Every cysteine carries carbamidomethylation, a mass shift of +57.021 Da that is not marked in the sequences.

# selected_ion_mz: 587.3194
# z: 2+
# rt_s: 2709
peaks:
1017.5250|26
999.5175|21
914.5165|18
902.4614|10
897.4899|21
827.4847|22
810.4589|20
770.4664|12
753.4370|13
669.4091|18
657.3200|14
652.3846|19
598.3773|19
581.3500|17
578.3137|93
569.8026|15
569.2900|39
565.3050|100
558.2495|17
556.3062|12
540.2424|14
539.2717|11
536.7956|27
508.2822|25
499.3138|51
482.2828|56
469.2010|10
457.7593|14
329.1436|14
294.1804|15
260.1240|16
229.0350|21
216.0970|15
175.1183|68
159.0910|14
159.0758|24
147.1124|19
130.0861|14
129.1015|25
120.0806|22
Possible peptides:
1) TGTSGTAVPARR [very strong, 99%]
Formula: C47H84N18O17
Calculated monoisotopic mass: 1172.6262 Da
Cleavages seen: 9 of 11
From protein: Heat shock 70 kDa protein 12A (HSPA12A, O43301)
Organism: Homo sapiens
Precursor neutral mass: 1172.624 Da
Ions assigned: 159.0758 b2, 175.1183 y1, 260.1240 b3, 329.1436 b4-H2O, 457.7593 y9++, 482.2828 y4-NH3, 499.3138 y4, 508.2822 y10++, 536.7956 y11++, 558.2495 b7-H2O, 578.3137 precursor-H2O++, 581.3500 y5-NH3, 598.3773 y5, 652.3846 y6-NH3, 657.3200 b8-H2O, 669.4091 y6, 753.4370 y7-NH3, 770.4664 y7, 810.4589 y8-NH3, 827.4847 y8, 897.4899 y9-NH3, 914.5165 y9, 999.5175 b11

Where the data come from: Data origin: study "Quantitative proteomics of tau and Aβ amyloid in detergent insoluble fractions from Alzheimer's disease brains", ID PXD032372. Sample origin: Homo sapiens. The sample: material: frontal cortex; clinical group: Alzheimer's disease. Digestion was done with trypsin. The instrument was Orbitrap Eclipse, and the fragmentation method was HCD.